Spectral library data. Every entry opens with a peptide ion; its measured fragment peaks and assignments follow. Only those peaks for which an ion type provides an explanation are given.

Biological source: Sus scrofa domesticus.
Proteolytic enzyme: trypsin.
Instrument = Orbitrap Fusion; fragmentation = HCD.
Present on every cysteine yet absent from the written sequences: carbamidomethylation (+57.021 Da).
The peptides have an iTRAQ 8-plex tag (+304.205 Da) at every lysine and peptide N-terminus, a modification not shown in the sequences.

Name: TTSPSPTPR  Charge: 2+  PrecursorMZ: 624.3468
(175.1192 37) <y1> | (255.1453 100) <y2-17> | (272.1721 37) <y2> | (383.1918 17) <int(PSPT)> | (406.2553 35) <b1>
(453.2463 23) <y4-17> | (470.2751 24) <y4> | (507.3052 17) <b2> | (576.3240 26) <b3-18> | (594.3329 33) <b3>
(615.3416 55) <prec-18^2> | (654.3583 73) <y6> | (741.3897 48) <y7> | (760.4124 18) <b5-18> | (778.4194 30) <b5>
(842.4371 90) <y8>
Match probability: 99%